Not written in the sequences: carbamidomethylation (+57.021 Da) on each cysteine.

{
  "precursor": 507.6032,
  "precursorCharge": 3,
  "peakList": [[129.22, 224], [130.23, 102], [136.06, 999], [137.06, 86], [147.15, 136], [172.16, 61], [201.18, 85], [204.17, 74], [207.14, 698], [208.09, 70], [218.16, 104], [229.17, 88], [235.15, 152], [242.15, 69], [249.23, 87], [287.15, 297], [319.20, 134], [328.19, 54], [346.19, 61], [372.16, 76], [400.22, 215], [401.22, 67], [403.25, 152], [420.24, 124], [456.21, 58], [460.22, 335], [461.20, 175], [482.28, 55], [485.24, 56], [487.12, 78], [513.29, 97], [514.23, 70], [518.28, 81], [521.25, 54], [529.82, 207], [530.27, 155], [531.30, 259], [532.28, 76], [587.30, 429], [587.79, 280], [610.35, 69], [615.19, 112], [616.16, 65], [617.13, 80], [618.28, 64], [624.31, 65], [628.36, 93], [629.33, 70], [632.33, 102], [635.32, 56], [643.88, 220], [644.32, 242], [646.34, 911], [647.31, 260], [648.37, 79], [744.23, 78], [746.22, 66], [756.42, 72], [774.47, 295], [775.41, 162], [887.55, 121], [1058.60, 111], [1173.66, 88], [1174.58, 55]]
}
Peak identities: 147.15 is y1 +K | 218.16 is y2 +A | 319.20 is y3 +T | 420.24 is y4 +T | 646.34 is y6 +PE | 774.47 is y7 +K | 887.55 is y8 +L | 1058.60 is y10 +GN | 529.82 is y10 2+ | 1173.66 is y11 +D | 587.30 is y11 2+ | 235.15 is b2 +AY | 129.22 is y1-H2O | 201.18 is y2-NH3 | 403.25 is y4-NH3 | 531.30 is y5-H2O | 628.36 is y6-H2O | 756.42 is y7-H2O | 207.14 is a2 | 136.06 is imm. Y | 647.31 is y6 13C | 775.41 is y7 13C | 1174.58 is y11 13C
First choice: AYIDGNLKPETTAK (99%)
Modifications: none
Chemical formula: C67H109N17O23
Backbone bonds with an ion: 10 of 13
Source protein: Calcium-binding protein (Tery_1354, Q116A7)
Location: 169-182
Precursor neutral mass: 1519.788 Da
Stretches of unproven order: A1-Y2, G5-N6, P9-E10

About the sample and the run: Organism of origin: Trichodesmium erythraeum IMS101. Conditions of this sample: strain: IMS101. The proteins had been digested by trypsin. These spectra were measured on Orbitrap Fusion. Fragment masses are of low resolution, good to about 0.5 m/z.